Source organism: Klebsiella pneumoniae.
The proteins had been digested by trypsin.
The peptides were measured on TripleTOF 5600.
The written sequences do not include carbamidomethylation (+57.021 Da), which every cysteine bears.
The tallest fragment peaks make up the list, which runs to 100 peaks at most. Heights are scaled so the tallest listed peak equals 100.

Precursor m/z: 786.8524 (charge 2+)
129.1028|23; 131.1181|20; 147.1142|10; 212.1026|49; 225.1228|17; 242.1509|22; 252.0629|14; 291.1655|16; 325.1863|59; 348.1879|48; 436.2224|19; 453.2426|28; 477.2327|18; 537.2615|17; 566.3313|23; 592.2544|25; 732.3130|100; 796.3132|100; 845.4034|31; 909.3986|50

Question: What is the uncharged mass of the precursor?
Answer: First m/z − 1.00728, then × 2: 1571.690 Da.

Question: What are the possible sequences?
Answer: IQT[Phospho]QLIGM[Oxidation]DEGSGK (prob. 99%)

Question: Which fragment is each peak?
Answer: y1 = 147.11 | y3 = 291.17 | y4 = 348.19 | y5 = 477.23 | y6 = 592.25 | y8 = 796.31 | y9 = 909.40 | b2 = 242.15 | y1-18 = 129.10 | y8-64 = 732.31 | y9-64 = 845.40 | b2-17 = 225.12 | b3-98 = 325.19 | b4-98 = 453.24 | b5-98 = 566.33

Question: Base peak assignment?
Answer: m/z 796.3132 is y8: the last 8 residues (GMDEGSGK), charge 1+.

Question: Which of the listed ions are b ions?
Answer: b2.

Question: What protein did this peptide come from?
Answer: PTS lactose transporter subunit IIA (chbA_2, A0A060VD99), residues 54 to 67 (other genes whose proteins hold it: 2).

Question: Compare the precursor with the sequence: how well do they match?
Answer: The error is 0.0 ppm, given a calculated m/z of 786.8524.